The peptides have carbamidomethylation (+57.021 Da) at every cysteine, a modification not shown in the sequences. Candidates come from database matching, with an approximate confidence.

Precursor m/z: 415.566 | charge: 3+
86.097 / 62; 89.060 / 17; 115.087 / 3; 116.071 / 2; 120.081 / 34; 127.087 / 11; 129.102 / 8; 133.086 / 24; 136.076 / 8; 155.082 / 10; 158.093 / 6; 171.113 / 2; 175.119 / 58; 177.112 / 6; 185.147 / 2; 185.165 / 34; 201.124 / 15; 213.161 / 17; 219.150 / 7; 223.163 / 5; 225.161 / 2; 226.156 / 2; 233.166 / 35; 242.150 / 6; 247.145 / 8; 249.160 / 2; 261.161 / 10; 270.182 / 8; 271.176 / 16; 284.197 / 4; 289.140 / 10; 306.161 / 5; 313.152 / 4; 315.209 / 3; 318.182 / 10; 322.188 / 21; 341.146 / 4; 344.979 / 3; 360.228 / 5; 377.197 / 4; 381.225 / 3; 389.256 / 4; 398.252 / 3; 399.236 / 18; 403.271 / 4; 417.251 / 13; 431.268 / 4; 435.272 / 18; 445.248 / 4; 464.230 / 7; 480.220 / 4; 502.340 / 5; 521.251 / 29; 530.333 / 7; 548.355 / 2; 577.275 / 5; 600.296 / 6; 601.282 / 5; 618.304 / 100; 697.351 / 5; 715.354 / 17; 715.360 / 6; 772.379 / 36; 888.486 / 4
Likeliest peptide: IVFIGPPGSAMR
ID confidence: firm, 99%
Chemical formula: C57H93N15O14S | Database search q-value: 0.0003 | Protein match: Biotin carboxylase (SMACR_09567, A0A8S8ZG96) | Stretches of unproven order: I1-V2
Ions assigned: 175.119 [y1], 306.161 [y2], 377.197 [y3], 464.230 [y4], 521.251 [y5], 618.304 [y6], 715.354 [y7], 772.379 [y8], 213.161 [b2], 360.228 [b3], 530.333 [b5], 158.093 [y1-NH3], 600.296 [y6-H2O], 601.282 [y6-NH3], 697.351 [y7-H2O], 185.165 [a2], 502.340 [a5], 127.087 [int GP-CO], 155.082 [int GP], 171.113 [int IG], 219.150 [int VF-CO], 233.166 [int FI-CO], 247.145 [int VF], 261.161 [int FI], 313.152 [int PGSA], 318.182 [int FIG], 417.251 [int VFIG], 86.097 [imm(L/I)], 120.081 [imm(F)]

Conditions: Source species: Sordaria macrospora. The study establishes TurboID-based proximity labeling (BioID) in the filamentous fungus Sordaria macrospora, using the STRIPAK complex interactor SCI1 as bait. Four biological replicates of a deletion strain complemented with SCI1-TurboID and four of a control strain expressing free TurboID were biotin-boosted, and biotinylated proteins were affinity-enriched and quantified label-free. Digest: trypsin. Acquisition instrument: Q Exactive HF. Processing: isotope clusters collapsed and converted to charge 1; other peaks left as measured.